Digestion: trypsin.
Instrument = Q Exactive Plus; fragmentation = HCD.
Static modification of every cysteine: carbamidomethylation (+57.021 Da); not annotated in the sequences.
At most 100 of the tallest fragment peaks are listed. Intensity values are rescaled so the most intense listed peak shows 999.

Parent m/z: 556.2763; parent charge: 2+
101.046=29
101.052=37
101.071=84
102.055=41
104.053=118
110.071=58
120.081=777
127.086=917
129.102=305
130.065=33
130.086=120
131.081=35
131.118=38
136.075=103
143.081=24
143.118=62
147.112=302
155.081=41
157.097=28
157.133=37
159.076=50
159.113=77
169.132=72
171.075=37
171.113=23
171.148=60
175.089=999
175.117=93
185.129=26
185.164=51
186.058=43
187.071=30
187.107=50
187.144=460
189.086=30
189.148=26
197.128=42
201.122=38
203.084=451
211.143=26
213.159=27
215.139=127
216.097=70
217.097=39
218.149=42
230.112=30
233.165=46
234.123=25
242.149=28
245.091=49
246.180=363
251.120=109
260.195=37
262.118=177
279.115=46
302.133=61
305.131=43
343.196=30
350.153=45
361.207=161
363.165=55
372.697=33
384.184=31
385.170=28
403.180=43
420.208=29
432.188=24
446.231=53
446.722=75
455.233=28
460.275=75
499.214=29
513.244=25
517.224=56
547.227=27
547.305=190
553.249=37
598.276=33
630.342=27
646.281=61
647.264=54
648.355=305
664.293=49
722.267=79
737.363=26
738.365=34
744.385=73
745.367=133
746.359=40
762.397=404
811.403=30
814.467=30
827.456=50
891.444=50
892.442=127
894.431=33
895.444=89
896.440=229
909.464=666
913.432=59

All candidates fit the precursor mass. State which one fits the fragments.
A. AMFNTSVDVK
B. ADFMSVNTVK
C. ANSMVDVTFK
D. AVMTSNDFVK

Answer: A
Matched fragment ions of the b and y series: 11 for A, 3 for B, 1 for C and 3 for D.

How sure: firm, 99%
Annotated peaks:
ion	m/z
imm M	104.053
imm F	120.081
y1-H2O	129.102
y1-NH3	130.086
y1	147.112
internal SV-CO	159.113
internal TS-H2O	171.075
a2	175.089
internal SV	187.107
internal TS	189.086
b2	203.084
internal NT	216.097
internal FN-CO	234.123
y2	246.180
internal MF-CO	251.120
internal FN	262.118
internal MF	279.115
internal SVD	302.133
y3-H2O	343.196
b3	350.153
y3	361.207
internal FNT	363.165
y7-H2O(2+)	372.697
internal TSVD	403.180
y8-H2O(2+)	446.231
y8-NH3(2+)	446.722
y8(2+)	455.233
y4	460.275
b5-H2O	547.227
y5	547.305
y6-H2O	630.342
y6	648.355
y7-H2O	744.385
y7-NH3	745.367
y7	762.397
y8-NH3	892.442
y8	909.464